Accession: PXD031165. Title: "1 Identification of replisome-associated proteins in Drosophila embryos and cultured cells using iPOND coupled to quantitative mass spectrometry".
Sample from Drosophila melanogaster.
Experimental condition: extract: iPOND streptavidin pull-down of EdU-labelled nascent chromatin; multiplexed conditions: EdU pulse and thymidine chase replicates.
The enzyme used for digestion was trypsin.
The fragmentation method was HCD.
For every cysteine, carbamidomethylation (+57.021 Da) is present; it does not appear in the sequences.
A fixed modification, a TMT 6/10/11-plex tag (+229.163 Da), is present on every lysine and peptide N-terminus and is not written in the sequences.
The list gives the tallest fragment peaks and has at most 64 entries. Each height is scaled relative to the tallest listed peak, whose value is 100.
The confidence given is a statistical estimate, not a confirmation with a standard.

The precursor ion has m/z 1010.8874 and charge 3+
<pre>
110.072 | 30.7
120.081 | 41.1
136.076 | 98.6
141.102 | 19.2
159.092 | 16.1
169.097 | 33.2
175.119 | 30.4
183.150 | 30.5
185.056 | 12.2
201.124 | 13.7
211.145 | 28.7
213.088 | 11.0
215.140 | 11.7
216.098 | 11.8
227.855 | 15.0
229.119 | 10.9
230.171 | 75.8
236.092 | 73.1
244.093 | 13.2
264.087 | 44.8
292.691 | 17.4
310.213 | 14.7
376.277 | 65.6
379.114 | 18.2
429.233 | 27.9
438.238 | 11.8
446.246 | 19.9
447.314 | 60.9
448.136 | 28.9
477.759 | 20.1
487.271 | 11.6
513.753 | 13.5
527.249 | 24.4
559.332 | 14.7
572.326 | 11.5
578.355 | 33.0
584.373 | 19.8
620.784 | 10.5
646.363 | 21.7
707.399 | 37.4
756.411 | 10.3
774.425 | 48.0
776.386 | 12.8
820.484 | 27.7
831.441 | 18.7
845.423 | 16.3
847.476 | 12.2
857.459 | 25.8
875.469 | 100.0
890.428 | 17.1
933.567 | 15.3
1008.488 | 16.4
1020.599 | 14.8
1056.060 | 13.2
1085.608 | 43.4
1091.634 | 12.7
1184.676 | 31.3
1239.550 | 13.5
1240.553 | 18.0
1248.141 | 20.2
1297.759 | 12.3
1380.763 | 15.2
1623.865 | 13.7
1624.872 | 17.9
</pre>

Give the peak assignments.
376.28 = y1+ +K; 447.31 = y2+ +A; 578.36 = y3+ +M; 707.40 = y4+ +E; 820.48 = y5+ +L; 933.57 = y6+ +L; 1020.60 = y7+ +S; 1091.63 = y8+ +A; 446.25 = b2+ +TD; 559.33 = b3+ +L; 646.36 = b4+ +S; 774.43 = b5+ +Q; 875.47 = b6+ +T; 1085.61 = b8+ +PI; 1184.68 = b9+ +V; 1297.76 = b10+ +I; 756.41 = b5-H2O+; 857.46 = b6-H2O+; 847.48 = a6+; 310.21 = int(PIV); 230.17 = cleaved tag

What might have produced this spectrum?
TDLSQTPIVIADVNNEASLLEMAK
ID confidence: 99%